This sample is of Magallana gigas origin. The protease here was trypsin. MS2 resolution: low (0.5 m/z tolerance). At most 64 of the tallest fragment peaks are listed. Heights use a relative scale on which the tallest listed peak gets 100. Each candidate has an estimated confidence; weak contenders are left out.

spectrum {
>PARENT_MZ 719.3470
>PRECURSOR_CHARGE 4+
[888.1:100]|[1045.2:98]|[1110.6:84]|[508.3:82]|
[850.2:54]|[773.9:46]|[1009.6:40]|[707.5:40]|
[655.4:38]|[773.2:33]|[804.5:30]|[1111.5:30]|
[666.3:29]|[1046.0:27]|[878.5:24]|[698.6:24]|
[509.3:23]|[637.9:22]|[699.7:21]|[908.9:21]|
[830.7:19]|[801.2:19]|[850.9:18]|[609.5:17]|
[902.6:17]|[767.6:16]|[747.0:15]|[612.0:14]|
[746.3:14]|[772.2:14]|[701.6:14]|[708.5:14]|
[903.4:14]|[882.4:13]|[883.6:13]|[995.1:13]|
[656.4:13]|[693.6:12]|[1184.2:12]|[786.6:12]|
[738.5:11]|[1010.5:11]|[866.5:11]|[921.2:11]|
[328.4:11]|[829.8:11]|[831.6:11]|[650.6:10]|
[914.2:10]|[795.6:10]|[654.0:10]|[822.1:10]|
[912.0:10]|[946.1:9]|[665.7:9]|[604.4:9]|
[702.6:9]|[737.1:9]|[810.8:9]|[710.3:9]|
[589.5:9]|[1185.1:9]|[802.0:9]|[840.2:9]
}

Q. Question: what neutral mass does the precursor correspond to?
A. Taking the proton mass 1.00728 off the m/z and then multiplying by 4 gives 2873.359 Da.

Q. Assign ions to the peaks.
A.
y4+	508.3
y5+ +F	655.4
y5++	328.4
y21+++	850.2
y22+++ +L	888.1
b15++	878.5
b17++ +FD	1009.6
b18++ +A	1045.2
b19++ +M	1110.6
b20++ +F	1184.2
b14++ or b21+++	822.1
y4+ isotope	509.3
y5+ isotope	656.4

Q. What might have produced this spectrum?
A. NVLFSHLDDNERSDIFDAMFPVHR
Certainty: 99%

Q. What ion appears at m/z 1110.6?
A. m/z 1110.6 is b19++: the first 19 residues (NVLFSHLDDNERSDIFDAM), charge 2+.

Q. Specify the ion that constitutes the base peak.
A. m/z 888.1 is due to y22+++, that is, the last 22 residues (LFSHLDDNERSDIFDAMFPVHR), charge 3+.

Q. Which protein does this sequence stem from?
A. cAMP-dependent protein kinase regulatory subunit (CGI_10010758, K1RXA0), residues 161 to 184 (not unique: other genes encoding it, 5).

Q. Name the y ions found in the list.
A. y4, y5, y21 and y22.